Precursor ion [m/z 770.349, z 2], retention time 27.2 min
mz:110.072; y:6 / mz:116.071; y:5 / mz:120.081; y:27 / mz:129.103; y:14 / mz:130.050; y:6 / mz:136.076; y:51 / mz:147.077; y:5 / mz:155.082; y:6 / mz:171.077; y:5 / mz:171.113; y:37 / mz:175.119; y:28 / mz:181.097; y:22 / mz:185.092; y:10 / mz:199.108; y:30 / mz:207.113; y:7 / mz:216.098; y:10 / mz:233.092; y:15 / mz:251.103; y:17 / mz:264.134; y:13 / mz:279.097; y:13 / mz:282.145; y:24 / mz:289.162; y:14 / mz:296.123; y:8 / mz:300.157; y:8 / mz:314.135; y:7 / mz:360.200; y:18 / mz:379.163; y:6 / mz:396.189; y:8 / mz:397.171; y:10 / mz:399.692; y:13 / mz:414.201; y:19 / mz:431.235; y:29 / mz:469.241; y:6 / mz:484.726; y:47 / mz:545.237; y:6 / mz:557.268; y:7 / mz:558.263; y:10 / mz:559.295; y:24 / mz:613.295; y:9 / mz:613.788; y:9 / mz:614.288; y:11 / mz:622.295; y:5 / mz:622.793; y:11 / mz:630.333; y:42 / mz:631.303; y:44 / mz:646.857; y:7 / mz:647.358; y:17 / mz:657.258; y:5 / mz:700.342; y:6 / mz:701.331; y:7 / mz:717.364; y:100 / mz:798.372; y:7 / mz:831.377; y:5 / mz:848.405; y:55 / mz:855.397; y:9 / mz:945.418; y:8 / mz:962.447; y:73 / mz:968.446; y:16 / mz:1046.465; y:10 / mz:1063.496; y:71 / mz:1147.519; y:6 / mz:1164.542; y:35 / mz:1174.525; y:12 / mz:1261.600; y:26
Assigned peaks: 175.119 is y1 +R, 289.162 is y2 +N, 360.200 is y3 +A, 431.235 is y4 +A, 559.295 is y5 +Q, 630.333 is y6 +A, 717.364 is y7 +S, 848.405 is y8 +M, 962.447 is y9 +N, 1063.496 is y10 +T, 1164.542 is y11 +T, 1261.600 is y12 +P, 631.303 is y12²⁺, 279.097 is b2 +YD, 700.342 is y7-NH3, 831.377 is y8-NH3, 945.418 is y9-NH3, 1046.465 is y10-NH3, 1147.519 is y11-NH3, 622.295 is y12-H2O²⁺, 622.793 is y12-NH3²⁺, 251.103 is a2, 171.113 is int. PT-CO, 181.097 is int. PT-H2O, 199.108 is int. PT, 216.098 is int. TN, 282.145 is int. PTT-H2O, 296.123 is int. DPT-H2O, 300.157 is int. PTT, 314.135 is int. DPT, 414.201 is int. PTTN, 545.237 is int. PTTNM, 136.076 is imm(Y)
Leading candidate: YDPTTNMSAQAANR
Conf.: 0.99
Runners-up: none in contention
Theoretical neutral mass: 1538.6784 Da
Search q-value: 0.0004
Protein match: Serine/threonine-protein kinase RIO1 (RIOK1, Q9VTL5)
Location: 147-160
Order not shown by the fragments: Y1-D2

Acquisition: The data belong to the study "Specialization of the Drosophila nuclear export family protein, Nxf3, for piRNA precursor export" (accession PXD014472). The sample is from Drosophila melanogaster. Conditions of this sample: strain: w1118; material: ovary; genotype: wild type (control); time: 3-5 days old; treatment: Nxf3 immunoprecipitation; extract: anti-Nxf3 immunoprecipitate, on-bead trypsin digest. Enzyme: trypsin. Instrument and fragmentation method: Q Exactive HF, HCD.